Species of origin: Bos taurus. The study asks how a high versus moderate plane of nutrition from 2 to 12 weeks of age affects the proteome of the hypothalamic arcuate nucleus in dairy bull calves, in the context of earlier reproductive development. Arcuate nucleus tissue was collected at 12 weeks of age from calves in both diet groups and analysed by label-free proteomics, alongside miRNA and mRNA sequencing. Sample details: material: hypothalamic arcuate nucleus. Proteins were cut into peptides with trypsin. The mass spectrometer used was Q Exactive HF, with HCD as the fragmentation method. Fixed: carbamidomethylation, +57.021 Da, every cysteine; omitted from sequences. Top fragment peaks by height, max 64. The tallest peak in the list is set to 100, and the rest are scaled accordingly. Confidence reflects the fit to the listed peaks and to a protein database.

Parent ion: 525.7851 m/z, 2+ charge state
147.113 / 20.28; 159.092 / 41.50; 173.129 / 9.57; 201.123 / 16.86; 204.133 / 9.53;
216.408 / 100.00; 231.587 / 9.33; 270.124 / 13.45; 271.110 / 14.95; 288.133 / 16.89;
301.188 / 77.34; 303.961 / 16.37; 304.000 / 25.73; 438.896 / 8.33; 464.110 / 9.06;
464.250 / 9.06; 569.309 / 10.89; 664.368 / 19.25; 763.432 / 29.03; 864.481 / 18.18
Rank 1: WTVSLYPGK
Probability: 0.99
Formula: C51H75N11O13 | Calculated mass: 1049.5546 Da | Mass error: +1.0 ppm | Measured neutral mass: 1049.556 Da
Labelled peaks:
  147.113 y1
  159.092 immonium W
  173.129 internal TV-CO
  201.123 internal TV
  204.133 y2
  270.124 b2-H2O
  288.133 b2
  301.188 y3
  464.250 y4
  569.309 b5-H2O
  664.368 y6
  763.432 y7
  864.481 y8